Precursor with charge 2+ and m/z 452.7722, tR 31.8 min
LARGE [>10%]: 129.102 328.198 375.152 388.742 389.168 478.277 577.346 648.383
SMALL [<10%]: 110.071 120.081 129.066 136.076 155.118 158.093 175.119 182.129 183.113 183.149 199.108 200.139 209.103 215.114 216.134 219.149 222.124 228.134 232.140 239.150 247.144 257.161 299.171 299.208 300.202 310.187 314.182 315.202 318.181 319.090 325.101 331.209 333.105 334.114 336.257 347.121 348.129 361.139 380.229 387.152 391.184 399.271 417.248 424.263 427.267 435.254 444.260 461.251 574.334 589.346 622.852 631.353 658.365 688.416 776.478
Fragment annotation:
- 175.119: y1
- 232.140: y2
- 331.209: y3
- 478.277: y4
- 577.346: y5
- 648.383: y6
- 776.478: y7
- 388.742: y7^2+
- 424.263: y8^2+
- 129.066: b2
- 257.161: b3
- 328.198: b4
- 427.267: b5
- 574.334: b6
- 158.093: y1-NH3
- 215.114: y2-NH3
- 314.182: y3-NH3
- 461.251: y4-NH3
- 631.353: y6-NH3
- 380.229: y7-NH3^2+
- 239.150: b3-H2O
- 310.187: b4-H2O
- 300.202: a4
- 399.271: a5
- 444.260: parent-NH3^2+
- 200.139: int. AK
- 219.149: int. VF-CO
- 247.144: int. VF
- 299.208: int. KAV
- 318.181: int. AVF
- 417.248: int. AVFV
- 120.081: imm. F
Sequence: GAKAVFVGR
Conf.: 0.99
Modifications: none
Elemental formula: C41H69N13O10
Calculated mass: 903.5290 Da
Error: +0.9 ppm
Intensity explained: 66%
Cleavages seen: 8 of 8
Protein: 2-Hydroxyacid oxidase 1 (HAO1, Q9UJM8)
Taxon: Homo sapiens

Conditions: The sample was obtained from Homo sapiens. Experimental condition: extract: HLA-I bound peptides (immunoprecipitation). The peptides were measured without protease digestion. Acquisition: HCD on Orbitrap Fusion Lumos.